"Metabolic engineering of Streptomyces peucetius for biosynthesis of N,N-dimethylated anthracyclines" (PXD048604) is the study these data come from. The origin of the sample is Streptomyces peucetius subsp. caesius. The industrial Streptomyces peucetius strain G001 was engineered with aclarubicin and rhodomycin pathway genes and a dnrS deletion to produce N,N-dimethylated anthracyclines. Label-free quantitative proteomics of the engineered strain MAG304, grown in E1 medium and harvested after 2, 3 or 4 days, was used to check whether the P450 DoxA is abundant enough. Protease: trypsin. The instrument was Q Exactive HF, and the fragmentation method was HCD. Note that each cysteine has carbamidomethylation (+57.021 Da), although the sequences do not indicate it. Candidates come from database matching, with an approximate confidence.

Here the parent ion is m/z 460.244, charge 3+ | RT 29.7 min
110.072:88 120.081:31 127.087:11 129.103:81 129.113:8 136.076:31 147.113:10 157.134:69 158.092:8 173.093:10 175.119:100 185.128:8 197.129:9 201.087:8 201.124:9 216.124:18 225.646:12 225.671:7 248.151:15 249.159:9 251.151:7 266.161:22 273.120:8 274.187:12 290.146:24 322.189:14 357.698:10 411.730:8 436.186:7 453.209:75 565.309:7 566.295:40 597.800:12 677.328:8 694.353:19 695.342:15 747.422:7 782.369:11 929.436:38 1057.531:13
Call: ALHKFSEIYDR
ID confidence: 0.99
Chemical formula: C63H95N17O18 | Calculated monoisotopic mass: 1377.7041 Da | Share of listed intensity explained: 72% | Bonds covered: 9 of 10 | Measured neutral mass: 1377.710 Da | Residues whose order the peaks leave open: A1-L2
Fragment assignments: 110.072 is Imm-H; 120.081 is Imm-F; 129.113 is Imm-R; 136.076 is Imm-Y; 157.134 is a2; 158.092 is y1-NH3; 175.119 is y1; 185.128 is b2; 225.646 is b4 2+; 251.151 is LH internal; 266.161 is HK internal; 273.120 is y2-NH3; 290.146 is y2; 322.189 is b3; 436.186 is y3-NH3; 453.209 is y3; 566.295 is y4; 597.800 is y9 2+; 677.328 is y5-H2O; 695.342 is y5; 782.369 is y6; 929.436 is y7; 1057.531 is y8